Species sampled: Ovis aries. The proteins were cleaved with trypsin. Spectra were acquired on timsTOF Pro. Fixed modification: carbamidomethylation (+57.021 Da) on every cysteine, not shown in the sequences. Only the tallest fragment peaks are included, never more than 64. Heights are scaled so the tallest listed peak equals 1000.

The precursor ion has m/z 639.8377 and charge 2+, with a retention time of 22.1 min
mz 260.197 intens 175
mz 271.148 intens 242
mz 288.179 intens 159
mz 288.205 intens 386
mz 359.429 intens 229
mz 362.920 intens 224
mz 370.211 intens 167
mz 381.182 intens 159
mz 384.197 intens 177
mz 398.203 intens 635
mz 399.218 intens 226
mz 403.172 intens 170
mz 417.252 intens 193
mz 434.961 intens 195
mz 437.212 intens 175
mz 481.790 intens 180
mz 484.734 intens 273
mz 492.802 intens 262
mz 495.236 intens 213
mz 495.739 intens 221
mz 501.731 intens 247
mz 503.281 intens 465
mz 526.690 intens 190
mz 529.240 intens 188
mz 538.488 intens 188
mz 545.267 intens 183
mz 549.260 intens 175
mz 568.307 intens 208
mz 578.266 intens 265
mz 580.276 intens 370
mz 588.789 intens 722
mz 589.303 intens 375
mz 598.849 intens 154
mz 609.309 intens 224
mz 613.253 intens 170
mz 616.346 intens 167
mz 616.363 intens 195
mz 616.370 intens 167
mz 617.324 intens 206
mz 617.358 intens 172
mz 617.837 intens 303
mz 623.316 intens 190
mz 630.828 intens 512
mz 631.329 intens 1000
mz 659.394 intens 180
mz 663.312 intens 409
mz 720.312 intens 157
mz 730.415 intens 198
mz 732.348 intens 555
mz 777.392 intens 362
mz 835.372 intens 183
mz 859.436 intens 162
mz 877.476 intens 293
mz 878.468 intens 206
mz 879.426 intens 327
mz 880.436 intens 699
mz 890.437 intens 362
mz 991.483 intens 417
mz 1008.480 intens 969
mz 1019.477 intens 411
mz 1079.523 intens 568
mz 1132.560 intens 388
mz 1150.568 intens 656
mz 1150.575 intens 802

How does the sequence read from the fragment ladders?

The precursor, m/z 639.8377 with charge state 2+, has neutral mass 1277.661 Da.

For the y series, read from the C-terminus and start from water plus a proton (19.018):
y2 260.197: +241.179 = tentatively K + L/I, order unknown
y4 503.281: +243.084 = tentatively D + Q, or E + N, or G + W, order unknown
y5 616.363: +113.082 = L/I
y6 730.415: +114.052 = N
y7 877.476: +147.061 = F
y ion 1150.575: +273.099 = tentatively C(+57.02) + L/I, or S + W, order unknown
Step from the final y ion to the whole peptide (MH+): 128.09 = K

b ions, from the N-terminus, starting at a proton (1.007):
b ion 549.260: +548.253 = an unread stretch
b ion 663.312: +114.052 = N
b ion 890.437: +227.125 = tentatively A + R, or L/I + N, or Q + V, order unknown
b ion 1019.477: +129.040 = E
b ion 1132.560: +113.083 = L/I
What remains between the final b ion and the whole peptide (MH+, less water)? 128.10 = K

From b 890.437, y 503.281 and the neutral mass: 114.04 = N

Result: K<273.099>FNLNELK, incomplete where a mass is shown. L = Leu or Ile.

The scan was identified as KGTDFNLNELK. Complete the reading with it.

273.099 = GTD (calculated 273.096)
Its calculated mass is 1277.662 Da, and the precursor gives 1277.661.

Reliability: 99%
Peak identities: 260.20 = y2; 503.28 = y4; 616.36 = y5; 730.42 = y6; 877.48 = y7; 1150.58 = y10; 549.26 = b5; 663.31 = b6; 890.44 = b8; 1019.48 = b9; 1132.56 = b10; 437.21 = b8-NH3++; 501.73 = b9-NH3++; 991.48 = a9; 630.83 = p-H2O++; 631.33 = p-NH3++
Further peaks fit a co-eluting peptide: TPAQFDAEELR (2+), giving 288.21 = y2; 398.20 = b4; 545.27 = b5; 617.32 = y5; 732.35 = y6